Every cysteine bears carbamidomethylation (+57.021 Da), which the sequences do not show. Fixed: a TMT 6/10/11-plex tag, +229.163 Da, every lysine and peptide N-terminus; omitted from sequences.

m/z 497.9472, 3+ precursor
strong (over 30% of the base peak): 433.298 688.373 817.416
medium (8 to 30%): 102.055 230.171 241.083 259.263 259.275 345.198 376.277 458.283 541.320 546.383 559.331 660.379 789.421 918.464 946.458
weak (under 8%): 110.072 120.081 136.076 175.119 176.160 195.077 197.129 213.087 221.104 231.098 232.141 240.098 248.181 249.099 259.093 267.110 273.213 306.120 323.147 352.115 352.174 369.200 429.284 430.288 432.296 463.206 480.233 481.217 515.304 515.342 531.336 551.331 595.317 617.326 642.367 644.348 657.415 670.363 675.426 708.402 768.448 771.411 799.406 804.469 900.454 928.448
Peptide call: DLTEEELGK, 99%
Modified residues: only the fixed ones; Elemental formula: C59[13C]8H112N12[15N]2O23; Error: -2.4 ppm; Protein: Small ribosomal subunit protein uS13 (rpsM, P20282); Position in protein: 47-55; Organism: Bacillus subtilis
What each peak is: E immonium 102.055; int(TE-H2O) 213.087; cleaved tag 230.171; int(TE) 231.098; int(EE-H2O) 241.083; int(EE) 259.093; b1 345.198; y1 376.277; a2 430.288; y2 433.298; b2 458.283; a3 531.336; b3-H2O 541.320; y3 546.383; b3 559.331; y4-H2O 657.415; a4 660.379; b4-H2O 670.363; y4 675.426; b4 688.373; a5 789.421; b5-H2O 799.406; y5 804.469; b5 817.416; a6 918.464; b6-H2O 928.448; b6 946.458

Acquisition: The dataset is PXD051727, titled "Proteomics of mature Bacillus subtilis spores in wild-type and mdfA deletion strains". The origin of the sample is Bacillus subtilis PY79. The sample: strain: PY79; material: mature spores; extract: high pH reversed-phase peptide fraction; fraction: 1. Cleaved with trypsin. Measurements were performed with Orbitrap Fusion as the instrument.